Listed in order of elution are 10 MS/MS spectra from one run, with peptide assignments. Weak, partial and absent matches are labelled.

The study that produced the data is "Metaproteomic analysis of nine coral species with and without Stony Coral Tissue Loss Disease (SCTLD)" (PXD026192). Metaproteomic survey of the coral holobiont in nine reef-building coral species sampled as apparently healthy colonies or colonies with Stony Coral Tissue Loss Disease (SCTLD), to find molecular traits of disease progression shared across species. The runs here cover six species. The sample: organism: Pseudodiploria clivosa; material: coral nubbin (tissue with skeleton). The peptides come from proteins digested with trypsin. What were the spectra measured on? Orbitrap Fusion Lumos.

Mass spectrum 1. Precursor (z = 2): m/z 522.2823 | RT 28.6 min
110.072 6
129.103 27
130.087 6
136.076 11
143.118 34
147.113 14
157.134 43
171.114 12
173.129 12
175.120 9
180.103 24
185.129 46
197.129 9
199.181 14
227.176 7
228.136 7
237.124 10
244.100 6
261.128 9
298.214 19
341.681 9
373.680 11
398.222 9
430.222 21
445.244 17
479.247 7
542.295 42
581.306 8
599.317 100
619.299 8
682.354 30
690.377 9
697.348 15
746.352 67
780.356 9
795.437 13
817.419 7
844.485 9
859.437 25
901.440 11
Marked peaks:
mz,ion
129.103,y1-H2O
130.087,y1-NH3
147.113,y1
157.134,a2
185.129,b2
199.181,internal LI-CO
227.176,internal LI
261.128,internal IM[+15.9949]
298.214,b3
341.681,y8-CH4SO^2
373.680,y8^2
398.222,y9-CH4SO^2
430.222,y9^2
542.295,y6
682.354,y8-CH4SO
746.352,y8
795.437,y9-CH4SO
859.437,y9
Assignment: ALIM[+15.9949]GPPGSGK (98%)
Precursor error: +1.8 ppm
Explained intensity: 55%
Observed mass: 1042.550 Da
Residues whose order the peaks leave open: A1-L2, M4-G5, P6-G10

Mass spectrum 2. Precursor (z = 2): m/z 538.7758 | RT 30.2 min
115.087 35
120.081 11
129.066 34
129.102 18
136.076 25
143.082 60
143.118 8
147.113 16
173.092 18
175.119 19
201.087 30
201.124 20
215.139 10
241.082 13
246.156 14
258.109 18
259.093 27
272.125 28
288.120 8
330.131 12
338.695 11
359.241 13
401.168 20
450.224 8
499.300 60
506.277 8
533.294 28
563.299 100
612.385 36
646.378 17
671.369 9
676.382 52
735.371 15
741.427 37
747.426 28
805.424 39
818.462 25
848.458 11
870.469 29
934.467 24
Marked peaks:
mz,ion
115.087,a2
143.082,b2
173.092,internal AE-CO
175.119,y1
201.087,internal AE
241.082,internal EE-H2O
246.156,y2
259.093,internal EE
272.125,b3
330.131,internal AEE
338.695,y6^2
359.241,y3
401.168,b4
499.300,y5-CH4SO
506.277,y4
563.299,y5
612.385,y6-CH4SO
676.382,y6
741.427,y7-CH4SO
805.424,y7
870.469,y8-CH4SO
934.467,y8
Assignment: AAEEIGM[+15.9949]LAR (99%)
Precursor error: +3.6 ppm
Explained intensity: 69%
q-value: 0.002
Observed mass: 1075.537 Da
Residues whose order the peaks leave open: none

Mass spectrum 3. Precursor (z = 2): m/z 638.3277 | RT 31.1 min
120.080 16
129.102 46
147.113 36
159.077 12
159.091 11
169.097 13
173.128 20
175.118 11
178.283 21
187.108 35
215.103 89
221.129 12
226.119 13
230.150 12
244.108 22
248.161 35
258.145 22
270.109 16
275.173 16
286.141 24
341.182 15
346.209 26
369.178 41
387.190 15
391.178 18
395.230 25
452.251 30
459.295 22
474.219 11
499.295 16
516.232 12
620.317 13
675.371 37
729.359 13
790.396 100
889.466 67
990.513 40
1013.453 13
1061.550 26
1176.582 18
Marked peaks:
mz,ion
129.102,y1-H2O
147.113,y1
187.108,a2
215.103,b2
258.145,a3
275.173,y2
286.141,b3
346.209,y3
369.178,b4-H2O
387.190,b4
459.295,y4
790.396,y7
889.466,y8
990.513,y9
1061.550,y10
1176.582,y11
Assignment: VDATVESDIAQK (99%)
Precursor error: +4.3 ppm
Explained intensity: 60%
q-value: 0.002
Observed mass: 1274.641 Da
Residues whose order the peaks leave open: E6-D8

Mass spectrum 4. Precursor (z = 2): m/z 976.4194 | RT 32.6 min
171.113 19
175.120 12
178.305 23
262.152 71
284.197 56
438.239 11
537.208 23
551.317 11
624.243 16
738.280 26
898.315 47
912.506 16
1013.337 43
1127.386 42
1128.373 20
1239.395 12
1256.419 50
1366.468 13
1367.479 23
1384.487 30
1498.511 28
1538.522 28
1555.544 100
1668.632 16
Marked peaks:
mz,ion
171.113,b2
175.120,y1
262.152,y2
284.197,b3
537.208,y4
551.317,b6-NH3
624.243,y5
738.280,y6
898.315,y7
1013.337,y8
1127.386,y9
1366.468,y11-H2O
1384.487,y11
1498.511,y12
1538.522,y13-NH3
1555.544,y13
1668.632,y14
Assignment: IGILGNEQNDC[+57.0215]NSC[+57.0215]DSR (95%)
Precursor error: +4.2 ppm
Explained intensity: 79%
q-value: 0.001
Observed mass: 1950.824 Da
Residues whose order the peaks leave open: I1-G2, E7-Q8, C14-D15

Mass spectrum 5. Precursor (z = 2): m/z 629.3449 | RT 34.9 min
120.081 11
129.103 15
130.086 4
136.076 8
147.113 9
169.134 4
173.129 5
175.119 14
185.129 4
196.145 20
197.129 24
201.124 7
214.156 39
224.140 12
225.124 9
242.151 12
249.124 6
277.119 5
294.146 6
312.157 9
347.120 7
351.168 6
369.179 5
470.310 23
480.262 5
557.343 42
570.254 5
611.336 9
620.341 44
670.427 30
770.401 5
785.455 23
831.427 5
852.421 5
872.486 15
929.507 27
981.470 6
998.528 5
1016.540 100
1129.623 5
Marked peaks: no assignments
Assignment: unknown
Observed mass: 1256.675 Da

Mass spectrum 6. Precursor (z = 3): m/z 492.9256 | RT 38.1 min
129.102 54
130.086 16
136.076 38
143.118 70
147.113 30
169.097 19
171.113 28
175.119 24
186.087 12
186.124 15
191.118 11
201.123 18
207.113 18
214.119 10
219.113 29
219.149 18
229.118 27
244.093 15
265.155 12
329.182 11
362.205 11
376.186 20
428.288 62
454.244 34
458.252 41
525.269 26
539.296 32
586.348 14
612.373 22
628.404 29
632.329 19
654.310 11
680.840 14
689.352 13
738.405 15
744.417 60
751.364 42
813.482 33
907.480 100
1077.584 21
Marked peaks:
mz,ion
136.076,imm(Y)
175.119,y1
186.124,a2
214.119,b2
244.093,internal GEG
454.244,y7^2
458.252,y3
539.296,y9^2
586.348,y4
632.329,y11^2
680.840,y12-NH3^2
689.352,y12^2
744.417,y6
907.480,y7
1077.584,y9
Assignment: VNGEGIYGTKPWR (99%)
Precursor error: +1.9 ppm
Explained intensity: 41%
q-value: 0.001
Observed mass: 1475.755 Da
Residues whose order the peaks leave open: G3-E4, G5-I6, G8-T9, P11-W12

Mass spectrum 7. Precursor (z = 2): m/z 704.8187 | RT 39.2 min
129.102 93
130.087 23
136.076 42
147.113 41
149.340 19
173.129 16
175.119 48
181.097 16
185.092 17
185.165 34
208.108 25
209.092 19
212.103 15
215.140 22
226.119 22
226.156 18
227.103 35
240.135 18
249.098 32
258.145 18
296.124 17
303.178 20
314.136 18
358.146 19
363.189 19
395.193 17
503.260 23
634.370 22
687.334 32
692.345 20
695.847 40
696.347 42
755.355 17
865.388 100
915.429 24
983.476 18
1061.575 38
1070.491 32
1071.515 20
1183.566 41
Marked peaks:
mz,ion
129.102,y1-H2O
130.087,y1-NH3
147.113,y1
358.146,b3
865.388,y7
Assignment: MPESVPMDNFNK (90%)
Precursor error: +4.7 ppm
Explained intensity: 24%
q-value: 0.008
Observed mass: 1407.623 Da
Residues whose order the peaks leave open: M1-E3, S4-V5, P6-N11

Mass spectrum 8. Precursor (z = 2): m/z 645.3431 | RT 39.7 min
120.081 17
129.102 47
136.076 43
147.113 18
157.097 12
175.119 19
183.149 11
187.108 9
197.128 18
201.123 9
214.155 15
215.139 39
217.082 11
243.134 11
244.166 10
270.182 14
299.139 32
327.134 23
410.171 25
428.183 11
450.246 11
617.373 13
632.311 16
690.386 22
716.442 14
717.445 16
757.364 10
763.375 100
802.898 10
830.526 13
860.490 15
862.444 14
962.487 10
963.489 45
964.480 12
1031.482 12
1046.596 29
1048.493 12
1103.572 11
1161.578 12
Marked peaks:
mz,ion
129.102,y1-H2O
147.113,y1
1031.482,y8-NH3
1048.493,y8
1161.578,y9
Assignment: KLQEWIESEK (90%)
Precursor error: +4.1 ppm
Explained intensity: 13%
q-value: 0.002
Observed mass: 1288.672 Da
Residues whose order the peaks leave open: Q3-E9

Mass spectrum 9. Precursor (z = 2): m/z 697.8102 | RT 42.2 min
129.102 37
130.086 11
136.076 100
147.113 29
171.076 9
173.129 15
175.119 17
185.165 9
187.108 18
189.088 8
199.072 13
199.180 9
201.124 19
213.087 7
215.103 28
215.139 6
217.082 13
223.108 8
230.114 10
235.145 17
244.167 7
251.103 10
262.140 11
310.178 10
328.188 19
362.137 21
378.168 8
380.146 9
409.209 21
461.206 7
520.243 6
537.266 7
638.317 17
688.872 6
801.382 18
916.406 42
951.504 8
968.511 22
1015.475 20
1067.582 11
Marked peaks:
mz,ion
129.102,y1-H2O
130.086,y1-NH3
136.076,imm(Y)
147.113,y1
187.108,internal VD-CO
189.088,a2
199.072,b2-H2O
215.103,internal VD
217.082,b2
223.108,internal SY-CO
230.114,internal TQ
251.103,internal SY
262.140,y2
362.137,b3-H2O
378.168,internal YVD
380.146,b3
409.209,y3
461.206,b4-H2O
520.243,y4-NH3
537.266,y4
638.317,y5
801.382,y6
916.406,y7
1015.475,y8
Assignment: ESYVDYTQFDK (99%)
Precursor error: +1.5 ppm
Explained intensity: 71%
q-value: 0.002
Observed mass: 1393.606 Da
Residues whose order the peaks leave open: E1-S2

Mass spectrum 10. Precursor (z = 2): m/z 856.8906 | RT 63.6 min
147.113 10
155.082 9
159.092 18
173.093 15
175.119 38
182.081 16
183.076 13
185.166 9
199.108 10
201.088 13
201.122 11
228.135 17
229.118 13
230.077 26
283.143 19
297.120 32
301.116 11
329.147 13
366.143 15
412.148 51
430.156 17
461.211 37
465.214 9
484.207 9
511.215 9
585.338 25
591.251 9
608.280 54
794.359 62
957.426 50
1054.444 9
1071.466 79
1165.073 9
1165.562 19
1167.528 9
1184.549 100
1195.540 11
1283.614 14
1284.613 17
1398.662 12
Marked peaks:
mz,ion
159.092,imm(W)
173.093,a2
175.119,y1
183.076,b2-H2O
201.088,b2
228.135,internal LN
230.077,internal ND
297.120,b3-H2O
301.116,internal AND
329.147,internal NDV
412.148,b4-H2O
430.156,b4
461.211,y5
511.215,b5-H2O
591.251,y6-NH3
608.280,y6
794.359,y7
957.426,y8
1054.444,y9-NH3
1071.466,y9
1167.528,y10-NH3
1184.549,y10
1283.614,y11
1284.613,y11 iso1
Assignment: EANDVLNYWFGGGDR (99%)
Precursor error: +4.4 ppm
Explained intensity: 78%
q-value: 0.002
Observed mass: 1711.767 Da
Residues whose order the peaks leave open: E1-A2, N3-D4, G11-D14